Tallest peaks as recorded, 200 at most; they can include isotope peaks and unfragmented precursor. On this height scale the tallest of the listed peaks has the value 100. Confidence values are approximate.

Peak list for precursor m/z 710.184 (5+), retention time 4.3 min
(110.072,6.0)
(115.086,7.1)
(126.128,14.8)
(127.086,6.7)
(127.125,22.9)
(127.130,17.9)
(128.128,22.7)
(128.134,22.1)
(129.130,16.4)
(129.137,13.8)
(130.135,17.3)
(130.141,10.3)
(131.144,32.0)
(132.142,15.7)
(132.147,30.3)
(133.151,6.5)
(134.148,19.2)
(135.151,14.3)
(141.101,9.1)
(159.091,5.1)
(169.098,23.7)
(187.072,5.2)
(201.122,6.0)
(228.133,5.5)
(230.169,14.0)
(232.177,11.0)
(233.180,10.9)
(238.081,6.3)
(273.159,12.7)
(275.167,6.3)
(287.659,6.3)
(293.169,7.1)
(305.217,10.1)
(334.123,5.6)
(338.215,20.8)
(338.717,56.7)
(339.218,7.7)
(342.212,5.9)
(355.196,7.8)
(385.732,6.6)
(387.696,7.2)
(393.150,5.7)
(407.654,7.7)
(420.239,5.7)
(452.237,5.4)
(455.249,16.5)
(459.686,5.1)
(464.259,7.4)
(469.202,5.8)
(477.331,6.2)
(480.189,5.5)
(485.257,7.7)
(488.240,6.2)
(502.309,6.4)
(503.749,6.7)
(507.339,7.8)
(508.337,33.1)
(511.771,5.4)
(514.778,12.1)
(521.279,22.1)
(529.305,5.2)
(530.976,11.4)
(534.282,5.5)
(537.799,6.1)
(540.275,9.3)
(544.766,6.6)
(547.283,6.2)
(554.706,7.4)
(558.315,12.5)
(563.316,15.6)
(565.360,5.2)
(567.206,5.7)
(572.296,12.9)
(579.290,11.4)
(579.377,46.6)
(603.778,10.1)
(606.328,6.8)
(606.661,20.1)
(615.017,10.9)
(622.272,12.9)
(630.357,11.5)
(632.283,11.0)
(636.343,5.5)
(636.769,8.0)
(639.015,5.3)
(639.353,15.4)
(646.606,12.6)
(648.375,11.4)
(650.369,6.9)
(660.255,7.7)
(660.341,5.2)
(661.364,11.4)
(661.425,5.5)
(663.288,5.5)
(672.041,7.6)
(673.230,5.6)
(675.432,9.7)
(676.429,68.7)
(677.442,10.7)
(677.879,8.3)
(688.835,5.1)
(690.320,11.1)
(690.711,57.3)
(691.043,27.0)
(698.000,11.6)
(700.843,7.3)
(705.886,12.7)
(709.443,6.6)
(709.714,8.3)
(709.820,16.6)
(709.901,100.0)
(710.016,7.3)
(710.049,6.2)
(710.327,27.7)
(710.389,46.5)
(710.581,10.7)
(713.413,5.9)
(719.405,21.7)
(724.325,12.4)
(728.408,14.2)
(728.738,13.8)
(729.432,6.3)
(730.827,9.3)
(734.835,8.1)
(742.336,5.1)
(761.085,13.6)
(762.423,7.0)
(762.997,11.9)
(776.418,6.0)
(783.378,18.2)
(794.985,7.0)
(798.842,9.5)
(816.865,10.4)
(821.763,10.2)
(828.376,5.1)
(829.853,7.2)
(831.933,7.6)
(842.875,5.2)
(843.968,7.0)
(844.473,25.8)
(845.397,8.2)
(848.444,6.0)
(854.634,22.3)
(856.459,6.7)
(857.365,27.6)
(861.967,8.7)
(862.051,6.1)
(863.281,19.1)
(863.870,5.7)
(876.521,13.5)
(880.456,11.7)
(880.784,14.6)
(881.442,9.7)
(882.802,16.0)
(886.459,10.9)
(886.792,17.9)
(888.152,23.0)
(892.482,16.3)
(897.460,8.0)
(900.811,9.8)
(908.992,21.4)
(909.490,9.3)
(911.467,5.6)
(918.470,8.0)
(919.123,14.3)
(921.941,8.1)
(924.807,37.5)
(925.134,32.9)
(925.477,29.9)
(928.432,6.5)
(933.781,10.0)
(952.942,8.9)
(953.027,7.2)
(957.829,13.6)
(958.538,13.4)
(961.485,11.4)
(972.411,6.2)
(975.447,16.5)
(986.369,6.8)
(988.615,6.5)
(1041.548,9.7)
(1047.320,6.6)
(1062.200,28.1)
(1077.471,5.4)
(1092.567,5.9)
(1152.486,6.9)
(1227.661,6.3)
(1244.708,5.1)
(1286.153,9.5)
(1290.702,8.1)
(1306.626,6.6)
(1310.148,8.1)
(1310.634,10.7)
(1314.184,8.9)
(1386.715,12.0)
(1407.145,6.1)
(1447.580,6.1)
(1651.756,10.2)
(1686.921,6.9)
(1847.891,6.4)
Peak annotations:
y2	508.337
y3	579.377
y4	676.429
y4 2+	338.717
y8	1092.567
b6	1041.548
b6 2+	521.279
b9 2+	844.473
b9 3+	563.316
b10 2+	908.992
b10 3+	606.328
b11 2+	958.538
b11 3+	639.353
b13 3+	690.711
b14 3+	728.408
b16 3+	776.418
b19 3+	886.459
b20 2+	1386.715
b20 3+	924.807
b21 3+	957.829
y8-H2O 2+	537.799
b5-NH3 2+	455.249
internal PGLS	355.196
internal PGLSGQ	540.275
Imm-H	110.072
reporter ion	126.128
reporter ion	127.125
reporter ion	127.130
reporter ion	128.128
reporter ion	128.134
reporter ion	129.130
reporter ion	129.137
reporter ion	130.135
reporter ion	130.141
reporter ion	131.144
reporter ion	132.142
reporter ion	132.147
reporter ion	133.151
reporter ion	134.148
reporter ion	135.151
y4 2+ isotope	339.218
b13 3+ isotope	691.043
b14 3+ isotope	728.738
b19 3+ isotope	886.792
b10 2+ isotope	909.490
b20 3+ isotope	925.134
Likeliest peptide: [+304.2071]-RAEHQDK[+304.2071]VDEVPGLSGQSDDVPAGK[+304.2071]
Certainty: 90%
Not ruled out: nothing close
Mods: a TMTpro tag on the N-terminus, a TMTpro tag on K7 and a TMTpro tag on K25; Molecular formula: C133[13C]21H251N37[15N]6O51; Bond coverage: 13 of 24; Taxon: Homo sapiens; Stretches of unproven order: R1-D6, K7-D9, P12-G13, S15-G16, S18-D19, G24-K25

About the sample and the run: The origin of the sample is Homo sapiens. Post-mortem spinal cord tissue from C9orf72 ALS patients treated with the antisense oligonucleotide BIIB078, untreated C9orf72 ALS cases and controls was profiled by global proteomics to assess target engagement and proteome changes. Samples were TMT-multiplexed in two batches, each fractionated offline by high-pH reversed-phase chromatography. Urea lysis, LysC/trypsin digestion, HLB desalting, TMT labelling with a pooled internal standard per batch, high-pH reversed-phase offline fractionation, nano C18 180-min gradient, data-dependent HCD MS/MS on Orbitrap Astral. Experimental condition: run type: fraction series; material: spinal cord tissue; extract: high-pH reversed-phase peptide fraction; fraction: 62. Digest: trypsin. The spectra come from Orbitrap Astral, and fragmentation was by HCD.